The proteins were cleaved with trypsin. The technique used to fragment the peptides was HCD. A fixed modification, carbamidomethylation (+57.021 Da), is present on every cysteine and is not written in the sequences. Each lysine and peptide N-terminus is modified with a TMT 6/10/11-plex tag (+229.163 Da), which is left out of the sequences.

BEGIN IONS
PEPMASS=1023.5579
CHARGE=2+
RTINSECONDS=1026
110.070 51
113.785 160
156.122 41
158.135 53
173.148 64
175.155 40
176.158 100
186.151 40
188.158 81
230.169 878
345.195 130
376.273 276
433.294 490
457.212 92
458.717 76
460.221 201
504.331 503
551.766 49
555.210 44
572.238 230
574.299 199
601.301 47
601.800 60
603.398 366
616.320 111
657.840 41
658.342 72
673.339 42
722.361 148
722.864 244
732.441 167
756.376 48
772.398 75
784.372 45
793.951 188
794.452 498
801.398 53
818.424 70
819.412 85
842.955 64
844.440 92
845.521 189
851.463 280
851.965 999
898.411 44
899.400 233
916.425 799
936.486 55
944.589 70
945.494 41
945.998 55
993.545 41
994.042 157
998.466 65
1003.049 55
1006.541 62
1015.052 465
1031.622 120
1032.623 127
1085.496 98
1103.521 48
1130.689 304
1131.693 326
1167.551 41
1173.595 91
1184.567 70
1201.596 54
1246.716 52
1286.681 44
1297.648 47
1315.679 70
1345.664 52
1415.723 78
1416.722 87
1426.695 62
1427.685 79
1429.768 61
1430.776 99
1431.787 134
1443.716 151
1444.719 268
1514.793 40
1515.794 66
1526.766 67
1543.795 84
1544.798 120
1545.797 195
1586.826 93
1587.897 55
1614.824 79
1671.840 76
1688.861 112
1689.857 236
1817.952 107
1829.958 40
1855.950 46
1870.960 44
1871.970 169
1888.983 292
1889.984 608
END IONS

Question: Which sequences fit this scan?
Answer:
* DDRGQDVSVLEVAGK (0.99)

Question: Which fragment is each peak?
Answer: 376.273 [y1]; 433.294 [y2]; 504.331 [y3]; 603.398 [y4]; 732.441 [y5]; 845.521 [y6]; 944.589 [y7]; 1031.622 [y8]; 1130.689 [y9]; 793.951 [y13++]; 851.463 [y14++]; 345.195 [b1]; 460.221 [b2]; 616.320 [b3]; 673.339 [b4]; 801.398 [b5]; 916.425 [b6]; 551.766 [b8++]; 1201.596 [b9]; 601.301 [b9++]; 657.840 [b10++]; 1443.716 [b11]; 722.361 [b11++]; 842.955 [y14-NH3++]; 784.372 [b5-NH3]; 898.411 [b6-H2O]; 899.400 [b6-NH3]; 998.466 [b7-NH3]; 1085.496 [b8-NH3]; 1184.567 [b9-NH3]; 1297.648 [b10-NH3]; 1426.695 [b11-NH3]; 1173.595 [a9]; 1415.723 [a11]; 1015.052 [parent-NH3++]; 457.212 [internal-DRGQ]; 230.169 [whole tag]; 601.800 [b9++ isotope]; 722.864 [b11++ isotope]; 1032.623 [y8 isotope]; 1131.693 [y9 isotope]; 1416.722 [a11 isotope]

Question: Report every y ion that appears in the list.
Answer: y1, y2, y3, y4, y5, y6, y7, y8, y9, y13 and y14.